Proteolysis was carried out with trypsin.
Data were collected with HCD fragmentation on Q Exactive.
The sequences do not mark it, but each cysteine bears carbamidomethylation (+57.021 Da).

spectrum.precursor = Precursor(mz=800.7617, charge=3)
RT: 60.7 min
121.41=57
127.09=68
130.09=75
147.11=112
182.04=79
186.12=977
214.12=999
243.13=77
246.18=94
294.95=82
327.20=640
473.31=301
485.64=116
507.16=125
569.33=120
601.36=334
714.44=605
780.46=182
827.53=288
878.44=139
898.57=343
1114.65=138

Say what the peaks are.
* 147.11 = y1+ +K
* 246.18 = y2+ +V
* 473.31 = y4+ +NL
* 601.36 = y5+ +Q
* 714.44 = y6+ +I
* 827.53 = y7+ +L
* 898.57 = y8+ +A
* 1114.65 = y10+ +SE
* 214.12 = b2+ +NV
* 327.20 = b3+ +I
* 569.33 = b5+ +LE
* 130.09 = y1-NH3+
* 186.12 = a2+
* 243.13 = internal-LE

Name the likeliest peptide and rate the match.
NVILEVNEDM[Oxidation]LSEALIQNLVK [confident]

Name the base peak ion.
The signal at m/z 214.12 is annotated b2+: the first 2 residues (NV), charge 1+.

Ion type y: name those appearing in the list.
y1, y2, y4, y5, y6, y7, y8 and y10.

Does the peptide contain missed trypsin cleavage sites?
None were missed.

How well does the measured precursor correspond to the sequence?
The error is +0.6 ppm relative to the theoretical m/z of 800.7612.